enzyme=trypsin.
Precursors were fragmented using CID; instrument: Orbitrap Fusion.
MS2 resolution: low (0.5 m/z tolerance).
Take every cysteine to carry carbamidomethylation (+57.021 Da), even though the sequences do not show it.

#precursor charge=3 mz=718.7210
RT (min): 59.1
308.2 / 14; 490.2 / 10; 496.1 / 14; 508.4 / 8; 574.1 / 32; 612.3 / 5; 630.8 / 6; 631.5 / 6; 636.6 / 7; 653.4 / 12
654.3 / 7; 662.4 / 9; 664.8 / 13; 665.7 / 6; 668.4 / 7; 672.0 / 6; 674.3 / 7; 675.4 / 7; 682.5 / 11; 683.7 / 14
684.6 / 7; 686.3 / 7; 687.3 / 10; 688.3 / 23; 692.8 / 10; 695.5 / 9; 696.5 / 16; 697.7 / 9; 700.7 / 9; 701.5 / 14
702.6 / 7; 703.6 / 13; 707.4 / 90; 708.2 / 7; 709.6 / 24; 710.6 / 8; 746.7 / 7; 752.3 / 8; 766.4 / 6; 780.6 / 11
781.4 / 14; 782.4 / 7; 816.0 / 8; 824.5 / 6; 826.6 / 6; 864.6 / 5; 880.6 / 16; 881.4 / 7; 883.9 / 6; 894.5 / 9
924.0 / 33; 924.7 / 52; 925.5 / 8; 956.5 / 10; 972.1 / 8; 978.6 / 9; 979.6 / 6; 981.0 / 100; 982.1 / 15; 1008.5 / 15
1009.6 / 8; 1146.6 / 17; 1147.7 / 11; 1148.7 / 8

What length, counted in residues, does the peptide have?
The peptide is 19 residues long.

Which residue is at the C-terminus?
Lysine [K].

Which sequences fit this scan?
  GHLSEEQLNPANVEKLFTK (near certain, 99%)

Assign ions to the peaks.
981.0  y17^2
924.0  y16^2
574.1  y10^2
1146.6  y10
880.6  y15^2 or b16^2
1008.5  b9
781.4  b7
308.2  b3
653.4  b6
1147.7  y10 M+1
687.3  y12^2
978.6  y8
695.5  b13^2
894.5  b8
1009.6  b9 M+1
816.0  y14^2
508.4  y4
782.4  b7 M+1
686.3  b13-H2O^2
630.8  y11^2
979.6  y8 M+1
864.6  y7

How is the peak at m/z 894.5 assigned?
m/z 894.5 represents b8, namely the first 8 residues (GHLSEEQL), charge 1+.

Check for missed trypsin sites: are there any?
1 missed, following K15.

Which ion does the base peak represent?
m/z 981.0 is identified as y17^2, representing the last 17 residues (LSEEQLNPANVEKLFTK), charge 2+.